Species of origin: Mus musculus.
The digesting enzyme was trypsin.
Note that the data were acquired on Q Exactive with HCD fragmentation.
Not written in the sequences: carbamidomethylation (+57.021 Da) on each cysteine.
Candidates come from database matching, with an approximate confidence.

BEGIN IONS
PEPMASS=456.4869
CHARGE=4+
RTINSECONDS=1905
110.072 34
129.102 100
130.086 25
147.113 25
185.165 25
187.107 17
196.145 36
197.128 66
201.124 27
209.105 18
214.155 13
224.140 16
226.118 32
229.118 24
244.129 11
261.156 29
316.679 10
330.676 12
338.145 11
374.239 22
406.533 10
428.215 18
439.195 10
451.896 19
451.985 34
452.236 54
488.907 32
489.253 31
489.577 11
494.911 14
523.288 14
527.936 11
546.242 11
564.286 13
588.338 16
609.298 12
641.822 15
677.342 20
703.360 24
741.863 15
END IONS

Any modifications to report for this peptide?
No, nothing to report.

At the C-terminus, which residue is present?
K (lysine).

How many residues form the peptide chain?
The peptide is 16 residues long.

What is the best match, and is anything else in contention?
QLVEAHEQGKDVDLNK, probability 99%

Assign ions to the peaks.
110.072 -> Imm-H, 129.102 -> y1-18, 130.086 -> y1-17, 147.113 -> y1, 201.124 -> internal VE-28, 209.105 -> internal AH, 214.155 -> a2, 224.140 -> b2-18, 229.118 -> internal VE, 244.129 -> y2-17, 261.156 -> y2, 330.676 -> b6-18^2, 338.145 -> internal EAH, 374.239 -> y3, 428.215 -> y11^3, 451.896 -> y12^3, 451.985 -> precursor-18^4, 452.236 -> precursor-17^4, 494.911 -> y13^3, 523.288 -> b5-18, 527.936 -> y14^3, 564.286 -> y10-18^2, 588.338 -> y5, 609.298 -> b11-18^2, 641.822 -> y11^2, 677.342 -> y12^2, 703.360 -> y6, 741.863 -> y13^2

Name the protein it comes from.
Elongator complex protein 3 (Elp3, Q9CZX0), residues 25 to 40.

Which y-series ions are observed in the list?
y1, y2, y3, y5, y6, y11, y12, y13 and y14.